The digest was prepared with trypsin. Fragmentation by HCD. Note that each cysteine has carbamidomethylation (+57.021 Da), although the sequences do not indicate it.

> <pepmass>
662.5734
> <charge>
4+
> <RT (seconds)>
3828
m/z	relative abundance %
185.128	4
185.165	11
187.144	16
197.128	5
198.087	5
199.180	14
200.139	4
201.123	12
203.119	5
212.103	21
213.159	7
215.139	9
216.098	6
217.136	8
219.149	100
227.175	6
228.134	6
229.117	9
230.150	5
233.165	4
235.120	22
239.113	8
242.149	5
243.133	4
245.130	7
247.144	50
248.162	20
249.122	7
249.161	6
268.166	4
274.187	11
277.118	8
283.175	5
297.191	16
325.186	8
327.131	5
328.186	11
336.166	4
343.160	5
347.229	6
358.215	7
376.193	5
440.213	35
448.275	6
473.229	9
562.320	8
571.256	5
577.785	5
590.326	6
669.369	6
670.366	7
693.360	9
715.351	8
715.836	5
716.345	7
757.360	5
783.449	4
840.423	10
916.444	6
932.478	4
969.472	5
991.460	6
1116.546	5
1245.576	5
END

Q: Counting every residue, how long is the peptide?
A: It has 23 residues.

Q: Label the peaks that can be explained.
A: 248.162 y2 +TK; 347.229 y3 +V; 448.275 y4 +T; 562.320 y5 +N; 693.360 y6 +M; 840.423 y7 +F; 969.472 y8 +E; 1116.546 y9 +F; 1245.576 y10 +E; 757.360 y20^3+; 247.144 b2 +FV; 230.150 y2-H2O; 219.149 a2; 212.103 internal PGG; 228.134 internal GGI; 325.186 internal PGGI; 336.166 internal PHT; 343.160 internal GGID; 440.213 internal PGGID; 473.229 internal PHTH; 715.351 internal PHTHLE

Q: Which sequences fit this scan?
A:
1. FVMPGGIDPHTHLEFEFMNTVTK (0.99)

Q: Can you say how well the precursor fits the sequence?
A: The error is +1.3 ppm, given a calculated m/z of 662.5725.

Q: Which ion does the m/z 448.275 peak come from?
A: The peak at m/z 448.275 is y4: the last 4 residues (TVTK), charge 1+.

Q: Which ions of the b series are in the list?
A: b2.